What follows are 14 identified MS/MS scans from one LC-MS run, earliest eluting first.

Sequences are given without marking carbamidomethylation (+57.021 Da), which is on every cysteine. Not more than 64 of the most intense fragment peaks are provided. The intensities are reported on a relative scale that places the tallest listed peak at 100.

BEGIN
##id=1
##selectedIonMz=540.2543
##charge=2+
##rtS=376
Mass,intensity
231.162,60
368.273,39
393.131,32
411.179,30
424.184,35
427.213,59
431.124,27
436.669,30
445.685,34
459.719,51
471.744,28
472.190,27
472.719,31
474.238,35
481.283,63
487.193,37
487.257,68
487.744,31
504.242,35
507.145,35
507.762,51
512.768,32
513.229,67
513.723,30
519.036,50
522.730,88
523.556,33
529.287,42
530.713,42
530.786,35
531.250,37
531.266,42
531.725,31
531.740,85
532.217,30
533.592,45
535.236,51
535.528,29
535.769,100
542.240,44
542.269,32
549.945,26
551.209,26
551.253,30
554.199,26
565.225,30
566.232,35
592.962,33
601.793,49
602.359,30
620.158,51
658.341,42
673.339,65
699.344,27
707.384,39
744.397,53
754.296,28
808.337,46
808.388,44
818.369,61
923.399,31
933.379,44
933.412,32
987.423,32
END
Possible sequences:
* RIVCECDK (0.90)
Elemental formula: C42H74N14O15S2 | Neutral mass: 1078.494 Da
Peak identities:
y4: 551.209
y7: 923.399
b4: 529.287
b5: 658.341
b6: 818.369
b7: 933.379
parent-H2O^2: 531.250
parent-NH3^2: 531.740

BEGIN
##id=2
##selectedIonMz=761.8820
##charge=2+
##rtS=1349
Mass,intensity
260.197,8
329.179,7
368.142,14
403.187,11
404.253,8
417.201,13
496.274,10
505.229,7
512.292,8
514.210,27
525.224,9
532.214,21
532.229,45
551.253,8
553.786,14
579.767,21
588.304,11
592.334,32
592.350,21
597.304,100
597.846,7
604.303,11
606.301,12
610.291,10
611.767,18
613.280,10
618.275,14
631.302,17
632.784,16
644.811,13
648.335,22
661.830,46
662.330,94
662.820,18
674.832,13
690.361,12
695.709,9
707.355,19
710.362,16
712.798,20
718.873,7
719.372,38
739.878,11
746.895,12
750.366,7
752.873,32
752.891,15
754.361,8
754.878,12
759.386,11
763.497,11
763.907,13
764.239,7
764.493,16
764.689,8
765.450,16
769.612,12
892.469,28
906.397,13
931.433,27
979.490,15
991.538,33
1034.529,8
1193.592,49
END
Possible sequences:
* SLESDVKGDTSGSLK (0.99)
Elemental formula: C62H107N17O27 | Neutral mass: 1521.749 Da
Peak identities:
y2: 260.197
y4: 404.253
y6: 592.334
y7: 707.355
y9: 892.469
y10: 991.538
y10^2: 496.274
y11^2: 553.786
y12: 1193.592
y12^2: 597.304
y13^2: 661.830
b4: 417.201
b5: 532.229
b6: 631.302
b7: 759.386
b9: 931.433
y12-H2O^2: 588.304
b5-H2O: 514.210
b6-H2O: 613.280
b11-H2O^2: 551.253
b12-H2O^2: 579.767
parent-H2O^2: 752.873

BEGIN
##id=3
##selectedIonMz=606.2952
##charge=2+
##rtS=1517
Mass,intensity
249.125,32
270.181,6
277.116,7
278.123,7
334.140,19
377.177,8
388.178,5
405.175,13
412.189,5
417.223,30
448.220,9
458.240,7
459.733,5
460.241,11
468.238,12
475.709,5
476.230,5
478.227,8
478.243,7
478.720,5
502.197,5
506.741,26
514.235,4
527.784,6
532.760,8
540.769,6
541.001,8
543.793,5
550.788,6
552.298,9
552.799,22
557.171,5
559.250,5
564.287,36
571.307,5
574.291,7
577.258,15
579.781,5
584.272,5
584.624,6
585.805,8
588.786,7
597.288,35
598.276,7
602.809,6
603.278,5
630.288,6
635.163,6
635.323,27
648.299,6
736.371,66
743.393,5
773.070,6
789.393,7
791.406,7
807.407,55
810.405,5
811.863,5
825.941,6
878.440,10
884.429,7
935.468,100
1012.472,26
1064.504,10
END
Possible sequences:
* FEGAATAFNQR (0.99)
Elemental formula: C53H78N16O17 | Neutral mass: 1210.576 Da
Peak identities:
y3: 417.223
y4: 564.287
y5: 635.323
y6: 736.371
y7: 807.407
y8: 878.440
y9: 935.468
y9^2: 468.238
y10: 1064.504
y10^2: 532.760
b2: 277.116
b3: 334.140
b4: 405.175
b6: 577.258
b7: 648.299
y7-H2O: 789.393
y9-NH3^2: 459.733
b6-H2O: 559.250
b7-H2O: 630.288
a2: 249.125
parent-H2O^2: 597.288

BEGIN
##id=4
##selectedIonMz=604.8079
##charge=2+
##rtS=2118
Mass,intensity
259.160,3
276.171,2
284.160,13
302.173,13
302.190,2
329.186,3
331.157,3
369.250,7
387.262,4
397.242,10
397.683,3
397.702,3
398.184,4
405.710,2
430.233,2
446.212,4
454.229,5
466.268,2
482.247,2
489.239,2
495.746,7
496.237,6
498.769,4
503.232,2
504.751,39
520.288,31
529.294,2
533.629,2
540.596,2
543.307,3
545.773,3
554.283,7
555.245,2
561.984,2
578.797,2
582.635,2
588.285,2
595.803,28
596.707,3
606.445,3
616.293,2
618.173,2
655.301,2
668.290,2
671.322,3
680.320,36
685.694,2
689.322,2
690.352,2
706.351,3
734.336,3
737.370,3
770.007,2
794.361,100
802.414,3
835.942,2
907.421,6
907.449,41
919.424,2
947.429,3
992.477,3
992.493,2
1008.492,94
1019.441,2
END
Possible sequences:
* TVTINCPFTR (0.99)
Elemental formula: C52H85N15O16S | Neutral mass: 1207.601 Da
Peak identities:
y2: 276.171
y4: 520.288
y5: 680.320
y6: 794.361
y6^2: 397.683
y7: 907.449
y7^2: 454.229
y8: 1008.492
y8^2: 504.751
y9^2: 554.283
b3: 302.173
b5: 529.294
b6: 689.322
y8-H2O^2: 495.746
y8-NH3^2: 496.237
y9-NH3^2: 545.773
b3-H2O: 284.160
b4-H2O: 397.242
b6-H2O: 671.322
parent-H2O^2: 595.803

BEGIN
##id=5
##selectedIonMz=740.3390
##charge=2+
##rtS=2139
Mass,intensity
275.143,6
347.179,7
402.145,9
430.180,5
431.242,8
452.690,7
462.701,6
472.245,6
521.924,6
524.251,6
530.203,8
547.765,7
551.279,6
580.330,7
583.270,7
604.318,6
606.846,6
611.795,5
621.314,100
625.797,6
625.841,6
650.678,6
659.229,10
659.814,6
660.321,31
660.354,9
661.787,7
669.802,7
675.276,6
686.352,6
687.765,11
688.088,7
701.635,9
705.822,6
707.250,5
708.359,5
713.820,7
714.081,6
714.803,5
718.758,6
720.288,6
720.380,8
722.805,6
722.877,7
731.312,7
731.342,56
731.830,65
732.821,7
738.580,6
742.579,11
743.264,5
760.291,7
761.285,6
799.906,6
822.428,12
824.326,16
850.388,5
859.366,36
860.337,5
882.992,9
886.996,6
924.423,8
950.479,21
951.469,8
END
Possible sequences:
* CPGSQETVPWYR (0.99)
Elemental formula: C65H94N18O20S | Neutral mass: 1478.663 Da
Peak identities:
y4: 621.314
y5: 720.380
y7: 950.479
y10^2: 611.795
y11^2: 660.321
b4: 402.145
b5: 530.203
b7: 760.291
b8: 859.366
b7-NH3: 743.264
parent-H2O^2: 731.342
parent-NH3^2: 731.830

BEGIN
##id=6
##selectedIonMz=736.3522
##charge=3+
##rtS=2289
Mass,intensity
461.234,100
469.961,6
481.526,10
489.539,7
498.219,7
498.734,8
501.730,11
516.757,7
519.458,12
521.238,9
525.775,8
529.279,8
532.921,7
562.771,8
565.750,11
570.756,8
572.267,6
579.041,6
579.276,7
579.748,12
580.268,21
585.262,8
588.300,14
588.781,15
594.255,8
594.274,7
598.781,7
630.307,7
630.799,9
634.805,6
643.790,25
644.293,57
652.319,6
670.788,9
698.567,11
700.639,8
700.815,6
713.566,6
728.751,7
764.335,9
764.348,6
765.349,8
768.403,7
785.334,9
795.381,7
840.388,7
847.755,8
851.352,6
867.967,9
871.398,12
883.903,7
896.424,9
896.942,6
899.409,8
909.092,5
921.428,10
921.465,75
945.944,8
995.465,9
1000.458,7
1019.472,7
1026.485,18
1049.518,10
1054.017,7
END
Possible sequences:
* GVCVLEHAEYQPGSPVYSSK (0.90)
Elemental formula: C97H147N25O32S | Neutral mass: 2206.035 Da
Peak identities:
y9: 921.465
y9^2: 461.234
y10: 1049.518
y16^2: 896.424
b5: 529.279
b7: 795.381
b9: 995.465
b11^2: 643.790
b14^2: 764.348
y10-NH3^2: 516.757
b10-H2O^2: 570.756

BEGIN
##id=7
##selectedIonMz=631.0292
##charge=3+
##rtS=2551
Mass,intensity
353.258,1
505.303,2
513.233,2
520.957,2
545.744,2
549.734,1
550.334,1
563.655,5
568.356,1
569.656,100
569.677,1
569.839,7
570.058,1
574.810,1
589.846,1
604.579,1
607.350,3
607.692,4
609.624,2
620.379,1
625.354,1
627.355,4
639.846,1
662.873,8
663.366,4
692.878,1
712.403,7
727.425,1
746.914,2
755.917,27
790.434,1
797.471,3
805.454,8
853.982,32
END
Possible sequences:
* ALPVSVADGRLLVTHGASK (0.90)
Elemental formula: C83H143N25O25 | Neutral mass: 1890.066 Da
Peak identities:
y11^2: 569.839
y12^2: 627.355
y13^2: 662.873
y14^2: 712.403
y15^2: 755.917
y16^2: 805.454
y17^2: 853.982
y17^3: 569.656
y18^3: 607.350
y15-H2O^2: 746.914
b7-H2O: 620.379
parent-NH3^3: 625.354

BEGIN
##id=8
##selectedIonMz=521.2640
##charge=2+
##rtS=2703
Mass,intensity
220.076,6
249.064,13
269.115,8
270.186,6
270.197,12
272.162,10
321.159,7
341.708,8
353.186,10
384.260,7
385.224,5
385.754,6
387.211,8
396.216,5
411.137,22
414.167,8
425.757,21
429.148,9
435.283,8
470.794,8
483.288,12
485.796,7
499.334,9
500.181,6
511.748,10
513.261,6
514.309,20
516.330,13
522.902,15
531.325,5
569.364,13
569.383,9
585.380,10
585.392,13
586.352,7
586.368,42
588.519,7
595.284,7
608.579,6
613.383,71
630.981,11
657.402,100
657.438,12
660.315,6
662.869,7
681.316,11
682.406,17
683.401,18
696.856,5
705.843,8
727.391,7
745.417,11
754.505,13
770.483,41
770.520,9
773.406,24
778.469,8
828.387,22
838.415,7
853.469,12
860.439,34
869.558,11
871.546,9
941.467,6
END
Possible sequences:
* RLPFVCSY (0.98)
Elemental formula: C48H72N12O12S | Neutral mass: 1040.513 Da
Peak identities:
y2: 269.115
y3: 429.148
b2: 270.197
b4: 514.309
b5: 613.383
b6: 773.406
b6^2: 387.211
b7: 860.439
y3-H2O: 411.137
a5: 585.392
a6: 745.417

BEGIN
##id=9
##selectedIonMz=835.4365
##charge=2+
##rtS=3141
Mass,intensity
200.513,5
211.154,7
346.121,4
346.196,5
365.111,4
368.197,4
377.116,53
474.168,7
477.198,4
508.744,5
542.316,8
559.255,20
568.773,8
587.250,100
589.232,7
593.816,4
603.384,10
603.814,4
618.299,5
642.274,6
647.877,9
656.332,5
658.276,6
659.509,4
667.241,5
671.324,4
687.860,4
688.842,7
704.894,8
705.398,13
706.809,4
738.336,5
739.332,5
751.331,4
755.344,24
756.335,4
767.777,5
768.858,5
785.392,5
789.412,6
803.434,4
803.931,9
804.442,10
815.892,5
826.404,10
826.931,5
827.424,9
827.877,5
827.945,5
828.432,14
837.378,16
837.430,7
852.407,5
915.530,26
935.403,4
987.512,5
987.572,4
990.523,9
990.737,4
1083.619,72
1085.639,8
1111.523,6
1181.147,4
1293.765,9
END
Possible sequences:
* M(+15.99)NDPLPAPSQPIVFK (0.99)
Elemental formula: C76H120N18O22S | Neutral mass: 1668.858 Da
Peak identities:
y5: 603.384
y8: 915.530
y10: 1083.619
y10^2: 542.316
y12: 1293.765
y13^2: 704.894
b3: 377.116
b4: 474.168
b5: 587.250
b7: 755.344
b8: 852.407
a5: 559.255
parent-CH4SO^2: 803.434
parent-NH3^2: 826.931
y13^2 isotope: 705.398

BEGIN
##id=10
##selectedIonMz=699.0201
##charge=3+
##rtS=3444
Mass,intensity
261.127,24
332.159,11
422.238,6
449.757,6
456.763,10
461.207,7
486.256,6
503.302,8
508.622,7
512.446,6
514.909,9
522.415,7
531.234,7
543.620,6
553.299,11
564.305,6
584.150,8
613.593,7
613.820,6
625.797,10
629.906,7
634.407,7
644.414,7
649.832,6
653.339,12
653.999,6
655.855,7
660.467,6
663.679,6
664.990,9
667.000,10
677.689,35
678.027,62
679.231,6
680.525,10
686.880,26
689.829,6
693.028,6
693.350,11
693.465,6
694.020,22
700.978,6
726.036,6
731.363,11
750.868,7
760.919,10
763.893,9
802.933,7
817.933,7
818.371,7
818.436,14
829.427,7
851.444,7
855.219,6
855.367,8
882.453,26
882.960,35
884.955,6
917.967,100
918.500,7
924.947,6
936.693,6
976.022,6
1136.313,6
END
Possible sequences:
* M(+15.99)IAEDFPGIGNKVDAVFQK (0.90)
Elemental formula: C94H147N23O29S | Neutral mass: 2094.038 Da
Peak identities:
y3: 422.238
y10^2: 553.299
y13^2: 686.880
y15^2: 817.933
y16^2: 882.453
y17^2: 917.967
b2: 261.127
b3: 332.159
b4: 461.207
parent-CH4SO^3: 677.689
parent-H2O^3: 693.028
parent-NH3^3: 693.350
parent-CH4SO^3 isotope: 678.027
y16^2 isotope: 882.960

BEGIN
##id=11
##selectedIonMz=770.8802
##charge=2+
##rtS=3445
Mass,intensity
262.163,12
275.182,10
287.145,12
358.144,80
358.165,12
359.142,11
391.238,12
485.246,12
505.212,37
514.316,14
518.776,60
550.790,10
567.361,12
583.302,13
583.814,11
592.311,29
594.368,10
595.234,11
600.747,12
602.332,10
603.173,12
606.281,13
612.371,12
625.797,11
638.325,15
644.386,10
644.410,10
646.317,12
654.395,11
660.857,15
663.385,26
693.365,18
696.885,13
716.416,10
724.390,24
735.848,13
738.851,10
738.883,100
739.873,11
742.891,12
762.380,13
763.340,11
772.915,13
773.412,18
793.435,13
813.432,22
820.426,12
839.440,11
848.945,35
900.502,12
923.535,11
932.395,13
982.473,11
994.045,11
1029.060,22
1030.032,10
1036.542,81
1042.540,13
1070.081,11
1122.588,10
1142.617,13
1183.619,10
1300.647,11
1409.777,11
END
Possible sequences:
* (-17.03)-QM(+15.99)VFPFESGKPFK (0.90)
Elemental formula: C74H105N15O19S | Neutral mass: 1539.746 Da
Peak identities:
y3: 391.238
y6: 663.385
y9: 1036.542
y9^2: 518.776
y10: 1183.619
y10^2: 592.311
b3: 358.144
b4: 505.212
y10-H2O^2: 583.302
parent-CH4SO^2: 738.883
internal-PFESGK: 646.317

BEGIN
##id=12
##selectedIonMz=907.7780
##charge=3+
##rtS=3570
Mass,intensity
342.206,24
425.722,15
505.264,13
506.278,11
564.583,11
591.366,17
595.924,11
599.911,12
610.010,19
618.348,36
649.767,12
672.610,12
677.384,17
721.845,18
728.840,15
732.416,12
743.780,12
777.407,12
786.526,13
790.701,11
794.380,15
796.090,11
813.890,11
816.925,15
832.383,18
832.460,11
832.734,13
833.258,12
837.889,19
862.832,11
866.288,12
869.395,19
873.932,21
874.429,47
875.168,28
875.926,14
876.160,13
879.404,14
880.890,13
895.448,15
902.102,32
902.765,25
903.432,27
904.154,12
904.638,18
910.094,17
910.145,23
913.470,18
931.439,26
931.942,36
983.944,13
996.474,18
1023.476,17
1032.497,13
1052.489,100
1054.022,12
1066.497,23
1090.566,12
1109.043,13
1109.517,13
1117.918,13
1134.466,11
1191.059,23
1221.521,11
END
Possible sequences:
* LLDYLNQDDPNTYHYVVSEPLGR (0.90)
Elemental formula: C122H181N31O40 | Neutral mass: 2720.312 Da
Peak identities:
y15^2: 873.932
y16^2: 931.439
y18^2: 1052.489
y19^2: 1109.043
b3: 342.206
b4: 505.264
b5: 618.348
b17^2: 1032.497
b17-H2O^2: 1023.476
parent-NH3^3: 902.102
y16^2 isotope: 931.942

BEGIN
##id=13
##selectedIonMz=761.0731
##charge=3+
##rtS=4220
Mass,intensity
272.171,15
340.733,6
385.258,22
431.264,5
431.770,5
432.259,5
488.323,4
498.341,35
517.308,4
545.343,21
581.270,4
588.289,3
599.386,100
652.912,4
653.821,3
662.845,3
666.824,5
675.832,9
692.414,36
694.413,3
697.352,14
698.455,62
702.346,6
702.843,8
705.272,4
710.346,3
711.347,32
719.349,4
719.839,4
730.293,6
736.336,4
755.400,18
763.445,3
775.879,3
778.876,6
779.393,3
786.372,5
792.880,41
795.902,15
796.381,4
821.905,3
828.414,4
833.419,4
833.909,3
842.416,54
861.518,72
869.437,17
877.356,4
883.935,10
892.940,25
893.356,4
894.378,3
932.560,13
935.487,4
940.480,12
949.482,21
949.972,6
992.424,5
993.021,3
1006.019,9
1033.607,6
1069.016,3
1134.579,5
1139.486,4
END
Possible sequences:
* GKVFIFPEQSDTAYVTLIPR (0.90)
Elemental formula: C107H165N25O30 | Neutral mass: 2280.197 Da
Peak identities:
y2: 272.171
y3: 385.258
y4: 498.341
y5: 599.386
y6: 698.455
y7: 861.518
y7^2: 431.264
y8: 932.560
y9: 1033.607
y9^2: 517.308
b4: 432.259
b5: 545.343
b6: 692.414
y6-H2O^2: 340.733
b12-NH3^2: 666.824
b13-NH3^2: 702.346
b15-NH3^2: 833.419
b16-NH3^2: 883.935
b17-NH3^2: 940.480
parent-NH3^3: 755.400
internal-KVFI: 488.323
b13-NH3^2 isotope: 702.843

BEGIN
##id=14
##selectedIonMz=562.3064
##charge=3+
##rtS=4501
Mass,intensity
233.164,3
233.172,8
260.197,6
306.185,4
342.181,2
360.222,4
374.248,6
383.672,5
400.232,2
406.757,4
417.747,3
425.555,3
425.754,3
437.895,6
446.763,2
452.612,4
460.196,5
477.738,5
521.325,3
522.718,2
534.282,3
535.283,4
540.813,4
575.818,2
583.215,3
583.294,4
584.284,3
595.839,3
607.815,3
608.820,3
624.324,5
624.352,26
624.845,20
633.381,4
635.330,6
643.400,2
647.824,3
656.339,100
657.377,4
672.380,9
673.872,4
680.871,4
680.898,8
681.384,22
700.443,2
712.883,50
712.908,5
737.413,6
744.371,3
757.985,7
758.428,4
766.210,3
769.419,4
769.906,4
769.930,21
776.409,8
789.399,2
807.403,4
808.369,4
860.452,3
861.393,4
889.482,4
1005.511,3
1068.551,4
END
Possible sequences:
* FLLPFIFRDM(+15.99)ELK (0.99)
Elemental formula: C82H125N17O19S | Neutral mass: 1683.897 Da
Peak identities:
y2: 260.197
y6: 807.403
y7^2: 477.738
y8^2: 534.282
y9^2: 607.815
y10^2: 656.339
y10^3: 437.895
y11^2: 712.883
y12^2: 769.419
b12^2: 769.906
y9-CH4SO^2: 575.818
y10-NH3^2: 647.824
a2: 233.164
internal-PFIFRD: 776.409

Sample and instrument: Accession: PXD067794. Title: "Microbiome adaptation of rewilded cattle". Organism of origin: Bos taurus. The study examines the gut microbiome of a herd of rewilded cattle foraging on forest plants, grasses and seaweeds, using metagenomics, metaproteomics and plant DNA sequencing. Faecal samples from one collection period were analysed by metaproteomics to see which forages are digested and how microbial functions look. Conditions of this sample: material: feces; setting: rewilded free-ranging herd, forest and coastal foraging; extract: microbial cell protein, in-gel tryptic digest. Enzymatic digestion was performed using trypsin. The experiment used timsTOF Pro as its mass spectrometer.